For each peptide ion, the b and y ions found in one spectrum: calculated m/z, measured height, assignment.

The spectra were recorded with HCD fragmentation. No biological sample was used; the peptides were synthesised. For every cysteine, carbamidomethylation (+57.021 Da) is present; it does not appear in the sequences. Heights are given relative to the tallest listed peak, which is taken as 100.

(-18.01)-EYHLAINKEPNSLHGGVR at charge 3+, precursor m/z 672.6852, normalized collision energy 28
(468.754 100) (y9++)
(746.405 100) (y14++)
(412.162 96) (b3)
(936.501 94) (y9)
(654.344 59) (y12++)
(596.283 58) (b5)
(525.246 36) (b4)
(802.947 36) (y15++)
(710.886 34) (y13++)
(388.230 32) (y4)
(525.289 30) (y5)
(709.367 29) (b6)
(540.777 22) (b9++)
(263.148 19) (y5++)
(823.410 18) (b7)
(1080.547 18) (b9)
(725.405 15) (y7)
(1065.544 13) (y10)
(175.119 12) (y1)
(814.913 10) (b14++)
(839.448 10) (y8)
(533.275 9) (y10++)
(638.373 9) (y6)
(646.325 9) (b11++)
(951.505 9) (b8)
(363.206 7) (y7++)
(589.304 7) (b10++)
(689.841 5) (b12++)
(331.209 4) (y3)
(420.228 4) (y8++)

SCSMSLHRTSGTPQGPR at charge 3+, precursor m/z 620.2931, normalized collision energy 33
(806.405 100) (y15++)
(697.368 35) (y13++)
(762.889 27) (y14++)
(597.310 19) (y11++)
(248.070 13) (b2)
(528.781 11) (y10++)
(653.852 10) (y12++)
(554.305 7) (y5)
(335.102 6) (b3)
(886.420 5) (y16++)
(900.453 5) (y9)
(175.119 3) (y1)
(712.374 3) (y7)
(799.406 3) (y8)
(277.656 2) (y5++)
(329.193 1) (y3)

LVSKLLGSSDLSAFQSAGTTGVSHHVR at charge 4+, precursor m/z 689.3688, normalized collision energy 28
(821.408 100) (y16++)
(742.374 98) (y14++)
(604.810 91) (y12++)
(777.892 58) (y15++)
(668.839 53) (y13++)
(1000.567 51) (b10)
(175.119 37) (y1)
(561.294 35) (y11++)
(525.776 23) (y10++)
(635.337 23) (y5)
(213.160 21) (b2)
(500.787 21) (b10++)
(791.427 19) (y7)
(1050.544 19) (y10)
(654.455 16) (b6)
(274.187 14) (y2)
(411.246 12) (y3)
(848.105 12) (y25+++)
(877.950 12) (y17++)
(446.229 9) (y13+++)
(600.845 9) (b12++)
(892.475 9) (y8)
(1121.581 9) (y11)
(1208.613 9) (y12)
(1271.721 9) (b13)
(541.371 7) (b5)
(557.329 7) (b11++)
(711.476 7) (b7)
(798.508 7) (b8)
(817.443 7) (b16++)
(935.464 7) (y18++)
(1022.496 7) (y20++)
(1113.651 7) (b11)
(300.192 5) (b3)
(495.252 5) (y14+++)
(548.305 5) (y4)
(585.636 5) (y17+++)
(734.406 5) (y6)
(993.522 5) (y9)
(1051.006 5) (y21++)
(1200.683 5) (b12)
(1418.789 5) (b14)
(497.265 2) (y9++)

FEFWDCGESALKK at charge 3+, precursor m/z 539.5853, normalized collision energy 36
(1007.483 100) (y9)
(277.118 94) (b2)
(892.456 55) (y8)
(732.425 49) (y7)
(147.113 47) (y1)
(546.361 45) (y5)
(275.208 41) (y2)
(388.292 28) (y3)
(459.329 23) (y4)
(424.187 19) (b3)
(1193.562 18) (y10)
(675.404 15) (y6)
(446.731 12) (y8++)
(597.285 9) (y10++)
(504.245 6) (y9++)

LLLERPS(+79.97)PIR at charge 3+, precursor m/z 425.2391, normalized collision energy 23
(524.271 100) (y8++)
(580.813 29) (y9++)
(227.175 13) (b2)
(467.729 9) (y7++)
(385.256 5) (y3)
(175.119 3) (y1)
(403.208 2) (y6++)
(649.307 1) (y5)

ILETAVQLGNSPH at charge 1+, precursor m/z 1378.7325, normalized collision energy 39
(253.130 100) (y2)
(156.077 87) (y1)
(227.175 40) (b2)
(511.226 17) (y5)
(528.303 17) (b5)
(356.218 14) (b3)
(340.162 12) (y3)
(624.310 11) (y6)
(454.204 6) (y4)
(457.266 5) (b4)
(627.371 5) (b6)

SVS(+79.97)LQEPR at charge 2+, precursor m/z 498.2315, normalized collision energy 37
(272.172 100) (y2)
(529.273 51) (y4)
(642.357 26) (y5)
(175.119 20) (y1)
(401.214 20) (y3)
(187.108 14) (b2)
(809.355 6) (y6)
(354.106 4) (b3)
(265.140 2) (y4++)

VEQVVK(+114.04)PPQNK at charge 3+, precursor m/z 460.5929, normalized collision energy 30
(583.320 100) (y5)
(357.177 25) (b3)
(486.267 22) (y4)
(456.245 17) (b4)
(229.118 16) (b2)
(292.164 15) (y5++)
(413.233 9) (y6++)
(825.458 8) (y6)
(147.113 6) (y1)
(261.156 6) (y2)
(555.314 5) (b5)
(924.526 5) (y7)
(462.767 3) (y7++)
(389.214 2) (y3)
(797.452 1) (b6)
(1023.595 1) (y8)